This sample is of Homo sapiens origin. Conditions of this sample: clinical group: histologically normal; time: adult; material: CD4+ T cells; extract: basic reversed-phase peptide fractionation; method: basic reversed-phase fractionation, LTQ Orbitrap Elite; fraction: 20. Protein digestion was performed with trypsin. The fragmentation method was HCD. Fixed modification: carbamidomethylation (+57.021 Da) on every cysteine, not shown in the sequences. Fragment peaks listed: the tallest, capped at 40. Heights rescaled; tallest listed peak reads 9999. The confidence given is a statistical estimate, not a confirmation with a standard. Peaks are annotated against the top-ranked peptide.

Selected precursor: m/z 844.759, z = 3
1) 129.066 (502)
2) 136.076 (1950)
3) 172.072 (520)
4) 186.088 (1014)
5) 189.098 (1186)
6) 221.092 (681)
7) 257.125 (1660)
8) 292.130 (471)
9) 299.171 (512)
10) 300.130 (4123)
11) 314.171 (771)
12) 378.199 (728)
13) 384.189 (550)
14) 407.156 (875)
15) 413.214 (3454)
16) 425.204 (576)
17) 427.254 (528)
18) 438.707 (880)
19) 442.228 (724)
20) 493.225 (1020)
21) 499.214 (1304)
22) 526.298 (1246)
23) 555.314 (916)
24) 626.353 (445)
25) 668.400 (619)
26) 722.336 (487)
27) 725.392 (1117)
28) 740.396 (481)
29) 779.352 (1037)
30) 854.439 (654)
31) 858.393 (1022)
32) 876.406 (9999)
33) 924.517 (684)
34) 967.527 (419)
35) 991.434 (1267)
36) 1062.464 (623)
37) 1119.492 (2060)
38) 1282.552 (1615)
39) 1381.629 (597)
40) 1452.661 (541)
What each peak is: 129.066 int. GA | 136.076 immonium Y | 172.072 b2 | 186.088 int. GQ | 221.092 int. YG | 292.130 int. YGA | 299.171 int. GQI | 300.130 b3 | 314.171 int. AEL | 378.199 y4 | 384.189 int. PGTQ | 407.156 int. YGAD | 413.214 b4 | 427.254 int. AELL | 438.707 y9²⁺ | 442.228 int. LQAE | 493.225 y5 | 499.214 int. PGTQD | 526.298 b5 | 722.336 y7 | 725.392 b7 | 779.352 y8 | 854.439 b8 | 858.393 y9-H2O | 876.406 y9 | 967.527 b9 | 991.434 y10 | 1062.464 y11 | 1119.492 y12 | 1282.552 y13 | 1381.629 y14 | 1452.661 y15
Sequence: [+43.0058]-AGQILQAELLAVYGADPGTQDSSGK
Chance of being right: 99%
Alternative assignments: n/a
Modifications: carbamylation on the N-terminus
Theoretical neutral mass: 2531.2504 Da
Matched intensity: 87%
Cleavages seen: 18 of 24
Protein match: ARF GTPase-activating protein GIT2 (GIT2, Q14161)
Protein positions: 177-201
Protein's organism: Homo sapiens
Order not shown by the fragments: A1-G2, Q6-A7, T19-Q20, S22-K25